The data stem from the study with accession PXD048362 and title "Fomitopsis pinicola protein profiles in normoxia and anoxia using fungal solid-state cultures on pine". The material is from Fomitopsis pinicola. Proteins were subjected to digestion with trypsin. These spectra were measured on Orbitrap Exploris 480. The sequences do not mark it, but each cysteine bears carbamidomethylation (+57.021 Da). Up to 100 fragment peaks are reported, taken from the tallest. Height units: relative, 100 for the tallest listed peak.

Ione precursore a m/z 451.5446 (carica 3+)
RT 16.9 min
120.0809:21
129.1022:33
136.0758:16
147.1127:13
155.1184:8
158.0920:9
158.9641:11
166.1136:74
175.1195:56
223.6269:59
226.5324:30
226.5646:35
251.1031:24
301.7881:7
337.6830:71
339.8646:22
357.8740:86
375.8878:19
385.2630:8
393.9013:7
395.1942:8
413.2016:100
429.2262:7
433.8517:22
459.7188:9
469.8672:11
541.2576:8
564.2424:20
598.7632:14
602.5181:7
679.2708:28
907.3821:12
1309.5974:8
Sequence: DYREDVEDRR
Estimated probability: 0.99
Elemental formula: C54H85N19O22 | Calculated monoisotopic mass: 1351.6117 Da | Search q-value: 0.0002 | Neutral mass: 1351.612 Da | Order not fixed by the main ion series: Y2-R3, V6-E7
Fragment matches: 136.0758 -> immonium Y, 158.0920 -> y1-NH3, 166.1136 -> y2^2, 175.1195 -> y1, 223.6269 -> y3^2, 251.1031 -> a2, 337.6830 -> y5^2, 395.1942 -> y6^2, 413.2016 -> y9^3, 429.2262 -> y3-NH3, 459.7188 -> y7^2, 564.2424 -> b4, 679.2708 -> b5, 907.3821 -> b7